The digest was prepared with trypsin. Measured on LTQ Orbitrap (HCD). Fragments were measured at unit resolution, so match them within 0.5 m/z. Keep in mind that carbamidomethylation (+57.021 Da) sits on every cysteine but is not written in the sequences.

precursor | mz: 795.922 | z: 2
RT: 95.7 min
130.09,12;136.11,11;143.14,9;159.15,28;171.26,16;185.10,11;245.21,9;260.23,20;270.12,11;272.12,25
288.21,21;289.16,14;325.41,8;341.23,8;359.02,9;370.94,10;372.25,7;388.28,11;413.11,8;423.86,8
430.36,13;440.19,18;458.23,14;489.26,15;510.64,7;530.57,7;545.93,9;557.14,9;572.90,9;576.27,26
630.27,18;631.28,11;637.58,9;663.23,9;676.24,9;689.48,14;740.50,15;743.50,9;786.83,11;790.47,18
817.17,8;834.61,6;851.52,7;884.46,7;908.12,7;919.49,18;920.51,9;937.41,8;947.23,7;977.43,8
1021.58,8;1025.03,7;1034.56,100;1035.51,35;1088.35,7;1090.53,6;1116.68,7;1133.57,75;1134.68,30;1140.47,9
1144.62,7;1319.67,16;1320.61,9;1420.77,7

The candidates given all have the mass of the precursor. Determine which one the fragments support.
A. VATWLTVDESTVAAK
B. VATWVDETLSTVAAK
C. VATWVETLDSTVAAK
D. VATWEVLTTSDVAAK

B fits best. Matched b and y ions per candidate: 12 for A, 15 for B, 12 for C and 9 for D.

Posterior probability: 0.99
Fragment annotation: 130.09 [y1-17]; 143.14 [a2]; 159.15 [imm W]; 272.12 [b3]; 289.16 [y3]; 388.28 [y4]; 440.19 [b4-18]; 458.23 [b4]; 489.26 [y5]; 576.27 [y6]; 689.48 [y7]; 786.83 [p-18^2]; 790.47 [y8]; 884.46 [b8-18]; 919.49 [y9]; 920.51 [y9 13C]; 1034.56 [y10]; 1035.51 [y10 13C]; 1116.68 [y11-17]; 1133.57 [y11]; 1134.68 [y11 13C]; 1319.67 [y12]; 1320.61 [y12 13C]; 1420.77 [y13]